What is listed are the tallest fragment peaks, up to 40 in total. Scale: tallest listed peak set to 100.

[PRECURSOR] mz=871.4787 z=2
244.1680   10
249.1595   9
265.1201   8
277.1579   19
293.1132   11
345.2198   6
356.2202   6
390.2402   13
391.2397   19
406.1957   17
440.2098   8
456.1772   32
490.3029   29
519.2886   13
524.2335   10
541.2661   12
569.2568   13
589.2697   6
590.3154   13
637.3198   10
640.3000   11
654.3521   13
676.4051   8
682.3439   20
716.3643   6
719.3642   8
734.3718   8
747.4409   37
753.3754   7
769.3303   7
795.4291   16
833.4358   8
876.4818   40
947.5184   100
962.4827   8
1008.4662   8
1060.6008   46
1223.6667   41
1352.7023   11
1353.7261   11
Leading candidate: ILYEYLAEASVVFPK (almost certain)
Mods: none
Chemical formula: C85H128N16O23
Theoretical neutral mass: 1740.9338 Da
Mass error: +5.2 ppm
Explained intensity: 73%
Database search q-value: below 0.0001
Protein: Neurofibromin (NF1, P21359)
Interpreted peaks: 244.17 = y2, 265.12 = internal YE-CO, 293.11 = internal YE, 390.24 = b3, 391.24 = y3, 406.20 = internal LYE, 456.18 = internal YEY, 490.30 = y4, 519.29 = b4, 569.26 = internal LYEY, 654.35 = a5, 676.41 = y6, 682.34 = b5, 747.44 = y7, 795.43 = b6, 876.48 = y8, 947.52 = y9, 1060.60 = y10, 1223.67 = y11, 1352.70 = y12

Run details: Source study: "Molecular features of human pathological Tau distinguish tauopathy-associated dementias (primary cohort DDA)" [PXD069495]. Taxonomy: Homo sapiens. Experimental condition: material: cerebral cortex; clinical group: chronic traumatic encephalopathy; extract: sarkosyl-insoluble fraction. Protein cleavage by trypsin. Instrument = timsTOF Pro.